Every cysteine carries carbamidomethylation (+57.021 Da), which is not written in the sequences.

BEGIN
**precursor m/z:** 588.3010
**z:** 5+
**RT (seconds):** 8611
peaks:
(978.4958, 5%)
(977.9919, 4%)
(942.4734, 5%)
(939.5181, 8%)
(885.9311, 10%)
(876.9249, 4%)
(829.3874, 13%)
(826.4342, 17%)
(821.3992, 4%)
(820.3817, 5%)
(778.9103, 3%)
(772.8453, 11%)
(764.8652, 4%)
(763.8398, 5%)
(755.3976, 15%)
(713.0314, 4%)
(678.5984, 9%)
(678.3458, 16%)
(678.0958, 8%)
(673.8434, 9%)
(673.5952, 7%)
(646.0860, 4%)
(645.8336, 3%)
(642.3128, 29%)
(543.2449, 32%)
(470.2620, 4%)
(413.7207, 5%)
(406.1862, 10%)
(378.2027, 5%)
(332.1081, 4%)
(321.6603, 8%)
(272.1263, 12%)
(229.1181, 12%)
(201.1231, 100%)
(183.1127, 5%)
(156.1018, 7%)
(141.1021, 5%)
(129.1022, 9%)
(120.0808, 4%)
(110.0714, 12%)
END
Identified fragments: a2 201.1231 | y4 543.2449 | y5 642.3128 | y7 826.4342 | y6 755.3976 | b15^2 829.3874 | y4^2 272.1263 | imm H 110.0714 | b2 229.1181 | y3 406.1862 | y8 939.5181 | y5^2 321.6603 | y7^2 413.7207 | y6^2 378.2027 | b15-H2O^2 820.3817 | y19^3 713.0314 | b14^2 764.8652 | y8^2 470.2620 | imm F 120.0808 | internal EDS 332.1081 | y13^2 778.9103
Leading candidate: DIEDSIKGELSGHFEDLLLAIVHCAR
Certainty: probable
Mods: only the fixed ones | Monoisotopic mass: 2936.4702 Da | Mass error: -0.5 ppm | Cleavages seen: 11 of 25 | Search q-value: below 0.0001 | Protein's organism: Mus musculus | Precursor neutral mass: 2936.469 Da | Residues whose order the peaks leave open: D1-I2, E3-K7, G8-H13, D16-L18, C24-R26

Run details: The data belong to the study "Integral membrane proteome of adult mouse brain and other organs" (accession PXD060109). The sample was sourced from Mus musculus. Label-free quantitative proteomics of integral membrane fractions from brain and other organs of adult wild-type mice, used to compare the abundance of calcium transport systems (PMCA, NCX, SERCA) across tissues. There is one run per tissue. The sample: genotype: wild type; material: lung; extract: integral membrane fraction (carbonate-extracted); time: adult. Digestion protease: trypsin.